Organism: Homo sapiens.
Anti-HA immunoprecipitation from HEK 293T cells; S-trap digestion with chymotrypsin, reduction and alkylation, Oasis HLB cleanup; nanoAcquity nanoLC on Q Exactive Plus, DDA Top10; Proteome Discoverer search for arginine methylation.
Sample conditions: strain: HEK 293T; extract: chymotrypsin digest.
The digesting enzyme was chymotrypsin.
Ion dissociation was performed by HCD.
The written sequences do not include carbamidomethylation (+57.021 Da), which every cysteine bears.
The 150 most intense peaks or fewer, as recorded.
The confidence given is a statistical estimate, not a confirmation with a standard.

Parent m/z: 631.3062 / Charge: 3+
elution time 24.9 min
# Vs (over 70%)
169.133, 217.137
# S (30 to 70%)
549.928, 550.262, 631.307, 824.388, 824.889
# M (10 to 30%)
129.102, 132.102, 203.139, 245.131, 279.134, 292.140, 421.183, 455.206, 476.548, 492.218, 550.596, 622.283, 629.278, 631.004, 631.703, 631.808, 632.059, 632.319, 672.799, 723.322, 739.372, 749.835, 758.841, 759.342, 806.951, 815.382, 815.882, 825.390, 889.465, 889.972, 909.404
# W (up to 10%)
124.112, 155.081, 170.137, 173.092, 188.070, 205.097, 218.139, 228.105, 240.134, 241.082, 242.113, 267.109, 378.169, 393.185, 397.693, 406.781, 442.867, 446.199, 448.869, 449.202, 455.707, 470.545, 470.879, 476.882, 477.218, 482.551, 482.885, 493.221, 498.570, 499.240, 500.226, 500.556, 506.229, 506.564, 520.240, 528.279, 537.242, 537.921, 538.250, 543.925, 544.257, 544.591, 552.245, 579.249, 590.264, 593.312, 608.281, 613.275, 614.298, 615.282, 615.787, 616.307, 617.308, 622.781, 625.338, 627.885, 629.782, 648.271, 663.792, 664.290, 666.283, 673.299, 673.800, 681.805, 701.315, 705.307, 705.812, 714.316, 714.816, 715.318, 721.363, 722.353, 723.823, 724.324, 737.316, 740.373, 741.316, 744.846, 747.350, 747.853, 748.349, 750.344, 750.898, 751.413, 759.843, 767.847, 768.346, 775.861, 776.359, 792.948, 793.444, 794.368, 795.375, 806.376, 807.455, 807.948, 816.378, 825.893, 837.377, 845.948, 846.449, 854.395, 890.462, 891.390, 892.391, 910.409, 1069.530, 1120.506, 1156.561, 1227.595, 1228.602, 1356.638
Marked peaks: y1 +L at 132.102; y2 +A at 203.139; y5 +HST at 528.279; y7 +PN at 739.372; y8 +D at 854.395; y10 +SK at 1069.530; y11 +S at 1156.561; y12 +A at 1227.595; y12++ at 614.298; y13 +E at 1356.638; y14++ +H at 747.350; y15++ +G at 775.861; y16++ +P at 824.388; y16+++ at 549.928; b2 +LM at 245.131; y7-H2O at 721.363; y7-NH3 at 722.353; y8-NH3 at 837.377; y16-H2O++ at 815.382; a2 at 217.137; precursor+++ at 631.307; int PGH at 292.140; int PGHE at 421.183; int PGHEA at 492.218; int PNHST at 537.242; int PGHEAS at 579.249; int PNHSTA at 608.281; a2 isotope at 218.139; int PGHEA isotope at 493.221; y16+++ isotope at 550.262; y16+++ 2nd isotope at 550.596; y7 isotope at 740.373; y14++ isotope at 747.853; y14++ 2nd isotope at 748.349; y15++ isotope at 776.359; y16-H2O++ isotope at 815.882; y16-H2O++ 2nd isotope at 816.378; y16++ isotope at 824.889; y16++ 2nd isotope at 825.390; y16++ 3rd isotope at 825.893; y12 isotope at 1228.602
Plausible peptides: {"LMPGHEASSKDPNHSTAL": "confident, 99%"}
Mods: none
Formula: C79H126N24O28S
Calculated monoisotopic mass: 1890.8894 Da
Mass error: +3.9 ppm
Bonds covered: 12 of 17
Protein: Neugrin (NGRN, Q9NPE2)
Residues: 174-191
Measured neutral mass: 1890.897 Da
Residues the ladder does not order: L1-M2, S9-K10, P12-N13, H14-T16